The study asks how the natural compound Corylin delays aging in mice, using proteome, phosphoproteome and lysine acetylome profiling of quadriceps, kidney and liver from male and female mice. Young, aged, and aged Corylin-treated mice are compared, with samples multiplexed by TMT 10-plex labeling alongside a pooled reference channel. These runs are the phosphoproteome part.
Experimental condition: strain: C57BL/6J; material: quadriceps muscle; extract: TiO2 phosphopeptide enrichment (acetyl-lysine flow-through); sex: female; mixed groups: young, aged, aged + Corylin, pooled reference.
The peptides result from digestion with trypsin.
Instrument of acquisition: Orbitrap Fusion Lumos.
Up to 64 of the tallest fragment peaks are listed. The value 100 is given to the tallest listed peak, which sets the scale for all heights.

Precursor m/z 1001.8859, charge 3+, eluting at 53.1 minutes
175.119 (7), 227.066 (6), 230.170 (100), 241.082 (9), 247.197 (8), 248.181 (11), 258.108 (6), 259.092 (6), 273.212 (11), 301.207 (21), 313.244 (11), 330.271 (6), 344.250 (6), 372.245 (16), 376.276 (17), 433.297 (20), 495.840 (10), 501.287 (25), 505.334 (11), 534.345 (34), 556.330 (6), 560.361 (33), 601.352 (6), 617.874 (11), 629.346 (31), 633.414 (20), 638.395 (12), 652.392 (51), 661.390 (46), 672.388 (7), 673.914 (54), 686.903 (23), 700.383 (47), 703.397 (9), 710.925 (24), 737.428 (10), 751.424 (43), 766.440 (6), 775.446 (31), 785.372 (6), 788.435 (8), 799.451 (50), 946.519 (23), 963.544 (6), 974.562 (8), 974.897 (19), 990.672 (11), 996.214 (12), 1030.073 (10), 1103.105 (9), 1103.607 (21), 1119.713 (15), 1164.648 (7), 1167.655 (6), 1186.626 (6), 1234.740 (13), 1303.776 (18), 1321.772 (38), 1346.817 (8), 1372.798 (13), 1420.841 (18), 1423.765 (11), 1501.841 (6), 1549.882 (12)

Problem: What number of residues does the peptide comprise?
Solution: It contains 19 residues.

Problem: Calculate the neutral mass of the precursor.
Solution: The value is 3002.636 Da, the product of (m/z − 1.00728) and 3.

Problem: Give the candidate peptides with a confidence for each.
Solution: [+229.1629]-AAEQAVFK[+229.1629]C[+47.9847]EVSDEK[+229.1629]VTGK[+229.1629], probability 90%

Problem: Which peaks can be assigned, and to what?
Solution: y1 at 376.276, y2 at 433.297, y3 at 534.345, y4 at 633.414, y5 at 990.672, y5^2+ at 495.840, y6 at 1119.713, y6^2+ at 560.361, y7 at 1234.740, y7^2+ at 617.874, y8 at 1321.772, y8^2+ at 661.390, y9 at 1420.841, y9^2+ at 710.925, y10 at 1549.882, y10^2+ at 775.446, y13^2+ at 1103.105, b1 at 301.207, b2 at 372.245, b3 at 501.287, b4 at 629.346, b5 at 700.383, b6 at 799.451, b7 at 946.519, b8 at 1303.776, b8^2+ at 652.392, y10-18^2+ at 766.440, a1 at 273.212, a2 at 344.250, a4 at 601.352, a5 at 672.388, prec-17^3+ at 996.214, int EQ at 258.108, int FK[+229.1629] at 505.334, int FK[+229.1629]C[+47.9847]E at 785.372, cleaved tag at 230.170, y13^2+ iso1 at 1103.607